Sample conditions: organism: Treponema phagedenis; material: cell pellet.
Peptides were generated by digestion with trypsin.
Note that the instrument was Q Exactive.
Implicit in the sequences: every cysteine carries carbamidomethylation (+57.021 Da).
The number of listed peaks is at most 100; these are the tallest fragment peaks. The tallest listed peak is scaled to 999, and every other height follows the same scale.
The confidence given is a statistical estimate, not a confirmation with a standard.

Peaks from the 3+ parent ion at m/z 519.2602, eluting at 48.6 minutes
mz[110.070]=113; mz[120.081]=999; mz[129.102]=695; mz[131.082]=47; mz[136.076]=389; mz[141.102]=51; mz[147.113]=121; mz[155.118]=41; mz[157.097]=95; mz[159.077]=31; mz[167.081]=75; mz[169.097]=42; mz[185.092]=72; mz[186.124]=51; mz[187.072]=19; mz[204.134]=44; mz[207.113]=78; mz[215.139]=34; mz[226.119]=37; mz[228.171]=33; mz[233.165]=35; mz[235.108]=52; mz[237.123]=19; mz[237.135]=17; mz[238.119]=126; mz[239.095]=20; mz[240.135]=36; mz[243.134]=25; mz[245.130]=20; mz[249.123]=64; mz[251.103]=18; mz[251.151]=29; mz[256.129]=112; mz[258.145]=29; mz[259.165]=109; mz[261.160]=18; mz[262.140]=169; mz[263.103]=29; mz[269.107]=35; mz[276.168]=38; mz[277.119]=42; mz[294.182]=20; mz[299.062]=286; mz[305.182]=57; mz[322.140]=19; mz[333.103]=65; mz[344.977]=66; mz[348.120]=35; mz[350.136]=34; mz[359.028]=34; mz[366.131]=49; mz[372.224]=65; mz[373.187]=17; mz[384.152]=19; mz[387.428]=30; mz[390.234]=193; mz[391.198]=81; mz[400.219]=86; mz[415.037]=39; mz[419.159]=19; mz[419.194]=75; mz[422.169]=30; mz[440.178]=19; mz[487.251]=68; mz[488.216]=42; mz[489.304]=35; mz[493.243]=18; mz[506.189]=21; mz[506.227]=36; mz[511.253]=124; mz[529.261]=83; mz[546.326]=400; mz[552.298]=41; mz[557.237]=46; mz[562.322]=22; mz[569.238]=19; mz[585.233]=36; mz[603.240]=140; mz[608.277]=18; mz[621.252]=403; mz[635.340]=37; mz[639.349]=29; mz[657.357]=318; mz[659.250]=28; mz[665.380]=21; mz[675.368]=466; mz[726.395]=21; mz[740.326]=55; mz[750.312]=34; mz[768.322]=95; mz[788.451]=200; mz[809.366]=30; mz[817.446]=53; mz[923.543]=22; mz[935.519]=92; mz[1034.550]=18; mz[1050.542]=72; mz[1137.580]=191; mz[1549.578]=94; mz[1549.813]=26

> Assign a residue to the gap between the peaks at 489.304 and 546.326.
Gap 57.022: glycine (G), residue mass 57.021.

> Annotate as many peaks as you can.
120.08: immonium F; 129.10: y1-H2O; 675.37: y6; 621.25: b6; 546.33: y5; 136.08: immonium Y; 657.36: y6-H2O; 788.45: y7; 390.23: y3; 1137.58: y10; 262.14: y2; 603.24: b6-H2O; 238.12: b3-H2O; 147.11: y1; 256.13: b3; 157.10: a2; 768.32: b7; 935.52: y8; 400.22: internal GVKD; 391.20: a4; 207.11: internal AY-CO; 167.08: b2-H2O; 419.19: b4; 1050.54: y9; 185.09: b2; 372.22: y3-H2O; 740.33: a7; 235.11: internal AY; 366.13: internal YSD; 131.08: internal SA-CO; 488.22: b5-H2O; 506.23: b5; 489.30: y4; 233.17: internal FL-CO; 348.12: internal YSD-H2O; 750.31: b7-H2O; 350.14: internal SDF; 215.14: internal LE-CO; 228.17: internal VK; 159.08: internal SA; 263.10: internal DF; 243.13: internal LE; 322.14: internal SAY; 187.07: internal EG; 261.16: internal FL; 251.10: internal YS

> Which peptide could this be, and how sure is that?
PSAYSDFLEGVKDK
ID confidence: 0.99
Other possibilities: nothing close